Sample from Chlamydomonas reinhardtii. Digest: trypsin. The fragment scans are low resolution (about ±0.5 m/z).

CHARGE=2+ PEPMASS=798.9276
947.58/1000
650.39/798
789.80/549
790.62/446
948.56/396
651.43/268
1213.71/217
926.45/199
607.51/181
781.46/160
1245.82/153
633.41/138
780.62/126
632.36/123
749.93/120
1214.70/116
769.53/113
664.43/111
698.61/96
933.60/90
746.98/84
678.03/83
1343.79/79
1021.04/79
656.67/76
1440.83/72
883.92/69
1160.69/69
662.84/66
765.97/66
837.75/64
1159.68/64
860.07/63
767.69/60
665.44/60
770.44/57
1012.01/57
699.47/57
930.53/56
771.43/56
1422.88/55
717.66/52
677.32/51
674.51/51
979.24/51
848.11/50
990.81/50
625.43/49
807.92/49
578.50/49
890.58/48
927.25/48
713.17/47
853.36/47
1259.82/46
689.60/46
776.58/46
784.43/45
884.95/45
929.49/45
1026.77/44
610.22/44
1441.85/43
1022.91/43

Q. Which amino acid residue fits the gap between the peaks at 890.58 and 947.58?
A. The peaks are 57.00 apart, matching glycine (G) with residue mass 57.02.

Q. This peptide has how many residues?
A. It has 15 residues.

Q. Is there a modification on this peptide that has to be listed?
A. Nope.

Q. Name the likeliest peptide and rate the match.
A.
- RPALPDGPELGGVYR	almost certain

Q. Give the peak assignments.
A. b6-H2O at 632.36, b6-NH3 at 633.41, b6 at 650.39, b6 isotope at 651.43, y6 at 664.43, y6 isotope at 665.44, parent-H2O++ at 789.80, y8 at 890.58, y9-H2O at 929.49, y9-NH3 at 930.53, b9 at 933.60, y9 at 947.58, y9 isotope at 948.56, y11 at 1159.68, b12 at 1160.69, b13 at 1259.82, y13 at 1343.79, y14 at 1440.83, y14 isotope at 1441.85

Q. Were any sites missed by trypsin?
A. Zero.

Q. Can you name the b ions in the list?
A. b6, b9, b12 and b13.

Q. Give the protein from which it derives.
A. DEAH-box nuclear pre-mRNA splicing factor (CHLRE_08g358563v5, A0A2K3DG81), residues 222 to 236.

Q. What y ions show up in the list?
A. y6, y8, y9, y11, y13 and y14.